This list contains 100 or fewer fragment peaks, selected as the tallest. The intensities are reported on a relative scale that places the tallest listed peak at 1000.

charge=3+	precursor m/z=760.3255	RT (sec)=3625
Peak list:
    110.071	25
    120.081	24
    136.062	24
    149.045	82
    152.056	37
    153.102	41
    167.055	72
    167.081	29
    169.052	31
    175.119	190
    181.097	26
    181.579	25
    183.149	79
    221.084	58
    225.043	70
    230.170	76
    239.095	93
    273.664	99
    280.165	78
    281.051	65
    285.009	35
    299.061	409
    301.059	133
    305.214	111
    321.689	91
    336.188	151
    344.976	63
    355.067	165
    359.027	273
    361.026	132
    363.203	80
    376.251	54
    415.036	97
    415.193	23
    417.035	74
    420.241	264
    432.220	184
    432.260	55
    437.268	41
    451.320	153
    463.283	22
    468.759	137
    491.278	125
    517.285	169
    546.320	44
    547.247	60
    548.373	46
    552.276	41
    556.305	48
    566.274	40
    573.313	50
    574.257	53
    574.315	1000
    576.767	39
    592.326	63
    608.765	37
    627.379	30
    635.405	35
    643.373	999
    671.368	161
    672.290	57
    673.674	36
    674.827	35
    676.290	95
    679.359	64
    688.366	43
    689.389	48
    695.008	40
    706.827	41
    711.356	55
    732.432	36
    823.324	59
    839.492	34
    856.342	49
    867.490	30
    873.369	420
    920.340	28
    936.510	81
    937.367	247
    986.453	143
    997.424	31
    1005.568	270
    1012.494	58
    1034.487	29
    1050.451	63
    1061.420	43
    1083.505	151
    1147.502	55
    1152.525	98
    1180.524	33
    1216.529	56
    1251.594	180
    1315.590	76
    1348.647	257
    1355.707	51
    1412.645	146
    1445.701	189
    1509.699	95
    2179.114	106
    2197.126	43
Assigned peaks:
y1	175.119
y3	432.220
y4	547.247
y5	676.290
y6	823.324
y7	937.367
y8	1050.451
y9	1147.502
y9++	574.257
b1	420.241
b2	491.278
b3	672.290
y3-NH3	415.193
y7-CH4SO	873.369
y7-NH3	920.340
y8-CH4SO	986.453
y9-CH4SO	1083.505
y10-H3PO4	1216.529
y10-H3PO4++	608.765
y11-H3PO4	1315.590
y12-H3PO4	1412.645
y12-H3PO4++	706.827
y13-H3PO4	1509.699
b3-H3PO4	574.315
b4-H3PO4	671.368
b6-H3PO4	867.490
b7-H3PO4	1034.487
a2	463.283
tag ion	305.214
Top candidate: [TMTpro]-DAT[Phospho]PPVS[Phospho]PINM[Oxidation]EDQER
Reliability: 99%
PTMs: a TMTpro tag on the N-terminus, phosphorylation on T3, phosphorylation on S7 and oxidation on M11; Elemental formula: C82[13C]7H146N22[15N]2O39P2S; Calculated monoisotopic mass: 2277.9551 Da; Precursor mass error: -0.2 ppm; Matched intensity: 38%; Bonds covered: 11 of 15; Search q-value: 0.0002; Order not fixed by the main ion series: P4-S7, Q14-E15

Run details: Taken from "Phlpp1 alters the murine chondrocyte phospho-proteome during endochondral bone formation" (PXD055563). The analysed material came from Mus musculus. Recorded for this sample: material: chondrocytes; extract: phosphopeptide enriched (Fe-NTA); fraction: 10. Digestion: trypsin. MS instrument: Orbitrap Fusion Lumos.